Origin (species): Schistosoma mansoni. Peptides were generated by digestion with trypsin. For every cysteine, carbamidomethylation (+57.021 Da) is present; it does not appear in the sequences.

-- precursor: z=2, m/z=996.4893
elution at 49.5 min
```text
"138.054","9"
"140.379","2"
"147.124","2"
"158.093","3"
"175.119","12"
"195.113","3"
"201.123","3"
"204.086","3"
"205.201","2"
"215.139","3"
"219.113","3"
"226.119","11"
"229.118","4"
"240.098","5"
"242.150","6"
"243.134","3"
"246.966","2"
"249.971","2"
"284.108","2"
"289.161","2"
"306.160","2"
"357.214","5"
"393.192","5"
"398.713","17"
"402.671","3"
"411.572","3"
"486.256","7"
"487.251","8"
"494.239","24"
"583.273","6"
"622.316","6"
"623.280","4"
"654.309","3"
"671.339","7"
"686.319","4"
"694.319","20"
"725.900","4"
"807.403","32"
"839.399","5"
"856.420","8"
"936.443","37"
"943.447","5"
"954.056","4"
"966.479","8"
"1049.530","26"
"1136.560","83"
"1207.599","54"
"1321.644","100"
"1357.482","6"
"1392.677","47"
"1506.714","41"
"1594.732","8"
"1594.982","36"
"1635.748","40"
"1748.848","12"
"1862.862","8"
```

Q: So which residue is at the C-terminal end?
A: Arginine (R)

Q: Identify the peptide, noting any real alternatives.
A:
#1 KDLENANASLELAETSMR, almost certain

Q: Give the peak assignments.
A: {"175.119": "y1 +R", "306.160": "y2 +M", "393.192": "y3 +S", "494.239": "y4 +T", "623.280": "y5 +E", "694.319": "y6 +A", "807.403": "y7 +L", "936.443": "y8 +E", "1049.530": "y9 +L", "1136.560": "y10 +S", "1207.599": "y11 +A", "1321.644": "y12 +N", "1392.677": "y13 +A", "1506.714": "y14 +N", "1748.848": "y16 +LE", "357.214": "b3 +KDL", "486.256": "b4 +E", "671.339": "b6 +NA", "856.420": "b8 +NA", "943.447": "b9 +S", "158.093": "y1-NH3", "226.119": "b2-H2O", "583.273": "b5-NH3", "654.309": "b6-NH3", "201.123": "int. SL", "215.139": "int. LE-CO", "229.118": "int. DL", "243.134": "int. LE"}

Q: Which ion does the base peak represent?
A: m/z 1321.644, ion y12, the last 12 residues (NASLELAETSMR), charge 1+.

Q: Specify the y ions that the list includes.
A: y1, y2, y3, y4, y5, y6, y7, y8, y9, y10, y11, y12, y13, y14 and y16.